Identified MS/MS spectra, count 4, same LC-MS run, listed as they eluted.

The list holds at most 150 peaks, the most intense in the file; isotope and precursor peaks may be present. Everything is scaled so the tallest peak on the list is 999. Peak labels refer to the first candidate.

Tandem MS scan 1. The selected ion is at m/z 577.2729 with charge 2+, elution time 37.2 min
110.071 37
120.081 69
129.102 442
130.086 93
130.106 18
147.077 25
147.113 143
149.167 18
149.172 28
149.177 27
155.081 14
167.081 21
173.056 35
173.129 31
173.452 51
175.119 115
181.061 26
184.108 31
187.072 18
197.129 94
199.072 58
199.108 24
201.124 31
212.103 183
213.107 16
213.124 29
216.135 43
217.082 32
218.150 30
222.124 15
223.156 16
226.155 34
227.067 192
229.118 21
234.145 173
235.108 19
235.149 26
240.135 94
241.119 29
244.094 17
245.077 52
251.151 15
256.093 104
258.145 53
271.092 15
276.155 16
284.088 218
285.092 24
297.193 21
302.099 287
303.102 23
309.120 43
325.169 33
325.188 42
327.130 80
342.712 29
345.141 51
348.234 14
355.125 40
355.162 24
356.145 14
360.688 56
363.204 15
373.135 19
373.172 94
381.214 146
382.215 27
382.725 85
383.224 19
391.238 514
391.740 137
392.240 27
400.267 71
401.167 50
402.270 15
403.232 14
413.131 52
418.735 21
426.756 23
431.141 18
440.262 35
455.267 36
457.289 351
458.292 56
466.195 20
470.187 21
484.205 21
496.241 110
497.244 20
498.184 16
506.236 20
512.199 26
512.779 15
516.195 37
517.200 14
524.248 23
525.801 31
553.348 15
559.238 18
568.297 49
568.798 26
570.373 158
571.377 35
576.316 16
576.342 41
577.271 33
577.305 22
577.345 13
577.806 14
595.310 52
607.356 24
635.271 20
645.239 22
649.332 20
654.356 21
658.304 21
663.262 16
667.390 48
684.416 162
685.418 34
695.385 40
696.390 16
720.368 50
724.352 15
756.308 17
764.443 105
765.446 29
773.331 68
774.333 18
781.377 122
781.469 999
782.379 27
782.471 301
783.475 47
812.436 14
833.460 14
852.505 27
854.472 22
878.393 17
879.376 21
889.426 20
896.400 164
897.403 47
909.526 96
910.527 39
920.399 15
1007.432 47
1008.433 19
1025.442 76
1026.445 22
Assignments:
* 147.113 = y1 +K
* 234.145 = y2 +S
* 381.214 = y3 +F
* 496.241 = y4 +D
* 595.310 = y5 +V
* 724.352 = y6 +E
* 781.377 = y7 +G
* 896.400 = y8 +N(deam)
* 1025.442 = y9 +E
* 258.145 = b2 +KE
* 373.172 = b3 +N(deam)
* 559.238 = b5 +GE
* 658.304 = b6 +V
* 773.331 = b7 +D
* 920.399 = b8 +F
* 1007.432 = b9 +S
* 129.102 = y1-H2O
* 130.086 = y1-NH3
* 216.135 = y2-H2O
* 363.204 = y3-H2O
* 878.393 = y8-H2O
* 879.376 = y8-NH3
* 240.135 = b2-H2O
* 241.119 = b2-NH3
* 355.162 = b3-H2O
* 356.145 = b3-NH3
* 756.308 = b7-NH3
* 577.271 = p++
* 284.088 = int(EN(deam)G-H2O)
* 302.099 = int(EN(deam)G)
* 401.167 = int(N(deam)GEV)
* 431.141 = int(EN(deam)GE)
* 120.081 = immonium F
* 130.106 = y1-H2O isotope
* 235.149 = y2 isotope
* 285.092 = int(EN(deam)G-H2O) isotope
* 303.102 = int(EN(deam)G) isotope
* 382.215 = y3 isotope
* 497.244 = y4 isotope
* 774.333 = b7 isotope
* 782.379 = y7 isotope
* 897.403 = y8 isotope
* 1008.433 = b9 isotope
* 1026.445 = y9 isotope
Rank 1: KEN(deam)GEVDFSK (0.99)
Modified residues: deamidation on N3
Explained intensity: 33%
Measured neutral mass: 1152.531 Da

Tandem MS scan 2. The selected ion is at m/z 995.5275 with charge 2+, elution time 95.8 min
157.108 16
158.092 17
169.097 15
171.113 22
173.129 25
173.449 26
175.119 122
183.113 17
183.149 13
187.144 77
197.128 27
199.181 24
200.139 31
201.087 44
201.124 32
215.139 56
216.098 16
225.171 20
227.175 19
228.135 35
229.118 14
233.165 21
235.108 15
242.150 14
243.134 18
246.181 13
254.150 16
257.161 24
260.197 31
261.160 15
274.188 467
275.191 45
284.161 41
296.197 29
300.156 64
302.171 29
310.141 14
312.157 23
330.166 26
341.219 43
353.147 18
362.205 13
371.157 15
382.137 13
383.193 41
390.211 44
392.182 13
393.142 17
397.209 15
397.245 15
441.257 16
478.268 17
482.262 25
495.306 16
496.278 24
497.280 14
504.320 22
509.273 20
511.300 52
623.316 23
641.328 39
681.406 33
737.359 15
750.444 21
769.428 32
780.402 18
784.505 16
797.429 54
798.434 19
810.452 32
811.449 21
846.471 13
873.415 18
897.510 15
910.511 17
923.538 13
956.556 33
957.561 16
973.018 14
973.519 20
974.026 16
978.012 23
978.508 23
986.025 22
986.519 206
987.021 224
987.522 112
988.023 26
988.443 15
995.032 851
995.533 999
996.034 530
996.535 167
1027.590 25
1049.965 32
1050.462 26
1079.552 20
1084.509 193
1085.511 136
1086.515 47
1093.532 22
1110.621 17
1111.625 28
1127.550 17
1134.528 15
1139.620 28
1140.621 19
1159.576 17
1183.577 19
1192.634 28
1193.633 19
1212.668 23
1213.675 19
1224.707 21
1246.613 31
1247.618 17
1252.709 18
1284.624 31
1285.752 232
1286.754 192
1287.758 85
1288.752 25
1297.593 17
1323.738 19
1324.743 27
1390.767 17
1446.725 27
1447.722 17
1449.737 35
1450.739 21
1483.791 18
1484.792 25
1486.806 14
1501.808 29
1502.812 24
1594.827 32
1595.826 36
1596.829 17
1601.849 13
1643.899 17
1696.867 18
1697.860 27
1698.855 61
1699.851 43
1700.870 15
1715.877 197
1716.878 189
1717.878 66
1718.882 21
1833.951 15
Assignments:
* 175.119 = y1 +R
* 274.188 = y2 +V
* 737.359 = y6
* 1079.552 = y9 +TQL
* 1192.634 = y10 +I
* 1449.737 = y13 +GAE
* 441.257 = b4
* 797.429 = b8
* 910.511 = b9 +I
* 1139.620 = b11 +TQ
* 1252.709 = b12 +L
* 1323.738 = b13 +A
* 1486.806 = b14 +Y
* 1715.877 = b16 +ND
* 157.108 = y1-H2O
* 158.092 = y1-NH3
* 257.161 = y2-NH3
* 780.402 = b8-NH3
* 1697.860 = b16-H2O
* 1698.855 = b16-NH3
* 769.428 = a8
* 1111.625 = a11
* 1224.707 = a12
* 986.025 = p-H2O++
* 986.519 = p-NH3++
* 995.032 = p++
* 228.135 = int(VGA)
* 393.142 = int(YND)
* 275.191 = y2 isotope
* 798.434 = b8 isotope
* 987.021 = p-NH3++ isotope
* 987.522 = p-NH3++ 2nd isotope
* 988.023 = p-NH3++ 3rd isotope
* 995.533 = p++ isotope
* 996.034 = p++ 2nd isotope
* 996.535 = p++ 3rd isotope
* 1140.621 = b11 isotope
* 1193.633 = y10 isotope
* 1324.743 = b13 isotope
* 1450.739 = y13 isotope
* 1699.851 = b16-NH3 isotope
* 1716.878 = b16 isotope
* 1717.878 = b16 2nd isotope
* 1718.882 = b16 3rd isotope
Rank 1: RLGNVGAEITQLAYNDVR isolated at M+1 (0.99)
Modified residues: none
Explained intensity: 61%
Measured neutral mass: 1989.040 Da (M+1 peak)

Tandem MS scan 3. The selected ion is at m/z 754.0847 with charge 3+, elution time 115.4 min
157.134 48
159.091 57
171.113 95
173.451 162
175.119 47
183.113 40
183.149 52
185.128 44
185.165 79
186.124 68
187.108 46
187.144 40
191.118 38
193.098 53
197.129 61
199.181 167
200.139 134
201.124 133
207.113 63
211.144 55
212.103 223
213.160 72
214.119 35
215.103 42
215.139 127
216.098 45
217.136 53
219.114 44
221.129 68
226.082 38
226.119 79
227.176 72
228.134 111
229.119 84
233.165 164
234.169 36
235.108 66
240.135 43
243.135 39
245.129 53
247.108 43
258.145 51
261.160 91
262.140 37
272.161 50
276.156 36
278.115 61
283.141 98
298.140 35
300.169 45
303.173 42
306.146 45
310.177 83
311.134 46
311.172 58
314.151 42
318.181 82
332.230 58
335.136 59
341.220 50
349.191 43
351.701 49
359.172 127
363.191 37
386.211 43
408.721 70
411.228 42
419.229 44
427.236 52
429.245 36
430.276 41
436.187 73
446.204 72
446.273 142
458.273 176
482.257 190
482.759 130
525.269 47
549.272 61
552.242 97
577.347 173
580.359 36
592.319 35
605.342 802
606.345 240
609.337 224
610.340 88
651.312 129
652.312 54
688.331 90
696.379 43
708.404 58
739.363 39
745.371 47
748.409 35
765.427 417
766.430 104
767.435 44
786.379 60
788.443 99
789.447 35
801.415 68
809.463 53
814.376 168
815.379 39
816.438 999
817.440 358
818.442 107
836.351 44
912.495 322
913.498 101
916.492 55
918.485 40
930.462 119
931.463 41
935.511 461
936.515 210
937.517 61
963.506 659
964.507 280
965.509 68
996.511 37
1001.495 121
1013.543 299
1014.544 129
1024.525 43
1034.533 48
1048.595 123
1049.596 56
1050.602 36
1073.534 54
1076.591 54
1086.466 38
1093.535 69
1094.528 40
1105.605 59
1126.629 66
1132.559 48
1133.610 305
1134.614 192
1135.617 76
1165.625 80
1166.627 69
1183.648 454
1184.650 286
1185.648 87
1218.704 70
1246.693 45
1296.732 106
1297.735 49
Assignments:
* 332.230 = y3 +GKK
* 446.273 = y4 +N
* 609.337 = y5 +Y
* 708.404 = y6 +V
* 765.427 = y7 +G
* 912.495 = y8 +F
* 1013.543 = y9 +T
* 1126.629 = y10 +L
* 1183.648 = y11 +G
* 1296.732 = y12 +I
* 458.273 = b4
* 605.342 = b5 +F
* 303.173 = b5++
* 351.701 = b6++ +P
* 816.438 = b7 +N
* 408.721 = b7++
* 963.506 = b8 +F
* 482.257 = b8++
* 1076.591 = b9 +I
* 1133.610 = b10 +G
* 1246.693 = b11 +L
* 429.245 = y4-NH3
* 996.511 = y9-NH3
* 221.129 = b4-NH3++
* 430.276 = a4
* 577.347 = a5
* 788.443 = a7
* 935.511 = a8
* 1048.595 = a9
* 1218.704 = a11
* 171.113 = int(IG)
* 186.124 = int(GK)
* 187.144 = int(TI-CO)
* 197.129 = int(TI-H2O)
* 212.103 = int(PN)
* 215.139 = int(TI)
* 217.136 = int(FP-CO)
* 233.165 = int(IF-CO)
* 245.129 = int(FP)
* 261.160 = int(IF)
* 272.161 = int(GLT)
* 278.115 = int(YN)
* 300.169 = int(NGK)
* 306.146 = int(TFG)
* 318.181 = int(FIG)
* 335.136 = int(YNG)
* 359.172 = int(FPN)
* 419.229 = int(GLTF)
* 234.169 = int(IF-CO) isotope
* 482.759 = b8++ isotope
* 606.345 = b5 isotope
* 610.340 = y5 isotope
* 766.430 = y7 isotope
* 767.435 = y7 2nd isotope
* 789.447 = a7 isotope
* 817.440 = b7 isotope
* 818.442 = b7 2nd isotope
* 913.498 = y8 isotope
* 936.515 = a8 isotope
* 937.517 = a8 2nd isotope
* 964.507 = b8 isotope
* 965.509 = b8 2nd isotope
* 1014.544 = y9 isotope
* 1049.596 = a9 isotope
* 1050.602 = a9 2nd isotope
* 1134.614 = b10 isotope
* 1135.617 = b10 2nd isotope
* 1184.650 = y11 isotope
* 1185.648 = y11 2nd isotope
* 1297.735 = y12 isotope
Rank 1: RSTIFPNFIGLTFGVYNGKK isolated at M+1 (0.99)
Modified residues: none
Explained intensity: 69%
Measured neutral mass: 2259.232 Da (M+1 peak)

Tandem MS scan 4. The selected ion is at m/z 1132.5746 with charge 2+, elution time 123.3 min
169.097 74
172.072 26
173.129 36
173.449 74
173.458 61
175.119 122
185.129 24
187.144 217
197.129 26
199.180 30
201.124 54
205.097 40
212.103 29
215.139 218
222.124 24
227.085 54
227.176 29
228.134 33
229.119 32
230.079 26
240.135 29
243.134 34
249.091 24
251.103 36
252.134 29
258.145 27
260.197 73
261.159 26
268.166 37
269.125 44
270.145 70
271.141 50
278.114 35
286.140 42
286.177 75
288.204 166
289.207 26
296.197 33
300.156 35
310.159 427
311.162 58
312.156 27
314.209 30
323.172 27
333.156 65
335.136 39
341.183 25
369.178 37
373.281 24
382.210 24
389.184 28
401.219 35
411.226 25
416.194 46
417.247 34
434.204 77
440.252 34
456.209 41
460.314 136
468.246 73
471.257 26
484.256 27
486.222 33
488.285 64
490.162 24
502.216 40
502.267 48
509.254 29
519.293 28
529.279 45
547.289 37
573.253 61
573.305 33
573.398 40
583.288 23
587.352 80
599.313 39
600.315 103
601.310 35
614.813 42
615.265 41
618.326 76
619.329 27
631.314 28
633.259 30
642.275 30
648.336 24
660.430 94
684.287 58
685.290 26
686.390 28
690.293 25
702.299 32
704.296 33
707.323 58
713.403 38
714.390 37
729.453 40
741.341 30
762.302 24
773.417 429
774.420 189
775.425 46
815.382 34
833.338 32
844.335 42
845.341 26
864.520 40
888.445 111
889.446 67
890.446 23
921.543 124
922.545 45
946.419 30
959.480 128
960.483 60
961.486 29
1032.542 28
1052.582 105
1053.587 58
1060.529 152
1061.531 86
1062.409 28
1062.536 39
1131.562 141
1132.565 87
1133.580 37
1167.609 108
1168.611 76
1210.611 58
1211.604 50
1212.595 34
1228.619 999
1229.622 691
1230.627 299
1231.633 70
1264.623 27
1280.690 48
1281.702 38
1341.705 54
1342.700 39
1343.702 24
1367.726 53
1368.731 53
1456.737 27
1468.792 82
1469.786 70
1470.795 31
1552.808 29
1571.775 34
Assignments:
* 260.197 = y2 +LK
* 373.281 = y3 +L
* 460.314 = y4 +S
* 573.398 = y5 +I
* 660.430 = y6 +S
* 864.520 = y8 +GF
* 921.543 = y9 +G
* 1052.582 = y10 +M
* 1167.609 = y11 +D
* 1280.690 = y12 +L
* 1367.726 = y13 +S
* 215.139 = b2 +TL
* 314.209 = b3 +V
* 648.336 = b6 +GNY
* 197.129 = b2-H2O
* 296.197 = b3-H2O
* 468.246 = b5-NH3
* 631.314 = b6-NH3
* 1032.542 = b10-CH4SO
* 187.144 = a2
* 271.141 = int(VGN)
* 335.136 = int(GNY)
* 434.204 = int(VGNY)
* 922.545 = y9 isotope
* 1053.587 = y10 isotope
* 1168.611 = y11 isotope
* 1281.702 = y12 isotope
* 1368.731 = y13 isotope
Rank 1: TLVGNYM(ox)TSLDMGGFSISLLK isolated at M+1 (0.95)
Modified residues: oxidation on M7
Explained intensity: 19%
Measured neutral mass: 2263.135 Da (M+1 peak)

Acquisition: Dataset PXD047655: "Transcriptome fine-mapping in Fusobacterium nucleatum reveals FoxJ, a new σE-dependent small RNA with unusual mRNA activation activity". The sample comes from Fusobacterium nucleatum subsp. nucleatum ATCC 23726. Sample details: strain: ATCC 23726; material: cells; genome: NZ_CP028109.1. Digestion of the proteins employed trypsin. MS2 spectra: HCD, acquired on Orbitrap Fusion.